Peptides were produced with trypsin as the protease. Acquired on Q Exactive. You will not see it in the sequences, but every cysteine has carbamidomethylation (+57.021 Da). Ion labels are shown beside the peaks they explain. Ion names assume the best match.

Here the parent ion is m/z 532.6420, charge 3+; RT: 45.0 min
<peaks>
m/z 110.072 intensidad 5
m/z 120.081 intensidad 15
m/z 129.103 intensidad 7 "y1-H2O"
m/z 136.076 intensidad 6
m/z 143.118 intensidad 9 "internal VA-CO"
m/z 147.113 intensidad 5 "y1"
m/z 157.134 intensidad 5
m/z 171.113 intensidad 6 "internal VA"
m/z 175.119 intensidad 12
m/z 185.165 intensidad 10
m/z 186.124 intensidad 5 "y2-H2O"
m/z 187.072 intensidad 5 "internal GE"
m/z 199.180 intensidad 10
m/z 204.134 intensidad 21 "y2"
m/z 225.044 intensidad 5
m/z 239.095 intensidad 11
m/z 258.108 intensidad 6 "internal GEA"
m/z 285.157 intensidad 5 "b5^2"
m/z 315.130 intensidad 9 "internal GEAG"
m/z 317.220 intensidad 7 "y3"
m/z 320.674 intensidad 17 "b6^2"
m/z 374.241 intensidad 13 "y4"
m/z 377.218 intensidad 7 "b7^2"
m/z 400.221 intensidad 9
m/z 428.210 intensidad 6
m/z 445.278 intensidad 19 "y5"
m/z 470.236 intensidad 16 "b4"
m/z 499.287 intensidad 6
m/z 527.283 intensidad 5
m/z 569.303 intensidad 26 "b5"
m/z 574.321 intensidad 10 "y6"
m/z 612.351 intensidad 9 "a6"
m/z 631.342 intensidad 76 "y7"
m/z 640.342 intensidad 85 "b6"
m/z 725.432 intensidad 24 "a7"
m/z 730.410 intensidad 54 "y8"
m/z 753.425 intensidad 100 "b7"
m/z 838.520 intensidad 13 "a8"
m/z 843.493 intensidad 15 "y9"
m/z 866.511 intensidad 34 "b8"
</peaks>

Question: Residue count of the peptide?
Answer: Residues: 16.

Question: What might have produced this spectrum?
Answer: RSPEVALIVGEAGIGK - 0.99